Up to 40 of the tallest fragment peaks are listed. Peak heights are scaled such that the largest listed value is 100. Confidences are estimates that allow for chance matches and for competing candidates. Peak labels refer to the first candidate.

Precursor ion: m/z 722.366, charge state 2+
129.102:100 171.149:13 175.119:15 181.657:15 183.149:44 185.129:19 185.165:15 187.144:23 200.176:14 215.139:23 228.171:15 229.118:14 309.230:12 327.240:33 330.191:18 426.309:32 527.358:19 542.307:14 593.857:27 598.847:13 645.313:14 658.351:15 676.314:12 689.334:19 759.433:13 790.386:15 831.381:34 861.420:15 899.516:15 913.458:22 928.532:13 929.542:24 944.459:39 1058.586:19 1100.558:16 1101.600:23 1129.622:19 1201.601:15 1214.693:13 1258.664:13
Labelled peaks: {"y1 +R": 175.12, "y5": 645.31, "y7 +AD": 831.38, "y8 +I": 944.46, "y10 +GV": 1100.56, "y11 +T": 1201.60, "a2": 215.14}
Interpretation: ELTGVIADFHGER
Reliability: firm, 99%
Modifications: none
Molecular formula: C63H98N18O21
Backbone bonds with an ion: 6 of 12
Protein match: Uncharacterized HTH-type transcriptional regulator Rv1830 (Rv1830, P9WME5)
Protein positions: 187-199
Stretches of unproven order: E1-L2, G4-V5, A7-D8, F9-E12

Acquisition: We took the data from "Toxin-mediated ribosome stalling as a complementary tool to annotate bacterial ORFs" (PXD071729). Material from Mycobacterium tuberculosis H37Rv was analysed. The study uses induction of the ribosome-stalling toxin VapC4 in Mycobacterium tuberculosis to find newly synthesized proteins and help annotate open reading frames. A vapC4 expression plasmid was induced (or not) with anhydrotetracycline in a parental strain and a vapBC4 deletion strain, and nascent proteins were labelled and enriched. Protein digestion was performed with trypsin. Analysis was carried out on Orbitrap Eclipse.